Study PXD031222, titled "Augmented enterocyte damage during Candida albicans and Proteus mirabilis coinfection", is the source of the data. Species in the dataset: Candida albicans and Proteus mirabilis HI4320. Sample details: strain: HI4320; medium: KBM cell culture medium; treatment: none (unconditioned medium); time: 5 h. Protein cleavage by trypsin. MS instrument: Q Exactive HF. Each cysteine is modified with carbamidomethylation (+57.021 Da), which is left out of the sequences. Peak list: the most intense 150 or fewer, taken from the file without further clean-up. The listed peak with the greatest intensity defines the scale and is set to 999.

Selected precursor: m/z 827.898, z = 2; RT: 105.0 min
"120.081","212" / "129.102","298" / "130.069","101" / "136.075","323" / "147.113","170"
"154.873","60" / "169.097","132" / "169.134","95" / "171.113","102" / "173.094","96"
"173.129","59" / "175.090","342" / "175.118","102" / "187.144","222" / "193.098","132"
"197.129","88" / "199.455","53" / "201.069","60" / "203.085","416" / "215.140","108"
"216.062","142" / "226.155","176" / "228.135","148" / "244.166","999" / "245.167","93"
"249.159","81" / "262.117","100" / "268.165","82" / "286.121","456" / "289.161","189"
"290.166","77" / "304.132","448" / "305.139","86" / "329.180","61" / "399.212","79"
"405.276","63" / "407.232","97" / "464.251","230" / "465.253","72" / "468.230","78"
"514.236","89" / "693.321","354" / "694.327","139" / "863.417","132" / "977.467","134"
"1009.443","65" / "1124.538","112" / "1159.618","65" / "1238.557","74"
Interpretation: MATLNFNGIGGDGYPK (99%)
Elemental formula: C73H111N19O23S
Calculated mass: 1653.7821 Da
Bond coverage: 9 of 15
Order taken from the database: M1-A2, L4-N5, N7-I9, G10-D12
Annotated peaks: 120.081 imm. F, 129.102 y1-H2O, 136.075 imm. Y, 147.113 y1, 171.113 internal-GI, 173.094 internal-AT, 175.090 a2, 187.144 internal-TL-CO, 197.129 internal-TL-H2O, 203.085 b2, 215.140 internal-TL, 226.155 y2-H2O, 228.135 internal-LN, 244.166 y2, 245.167 y2 M+1, 262.117 internal-NF, 286.121 b3-H2O, 304.132 b3, 305.139 b3 M+1, 329.180 internal-TLN, 407.232 y3, 464.251 y4, 465.253 y4 M+1, 514.236 b5-NH3, 693.321 y7, 694.327 y7 M+1, 977.467 y10, 1124.538 y11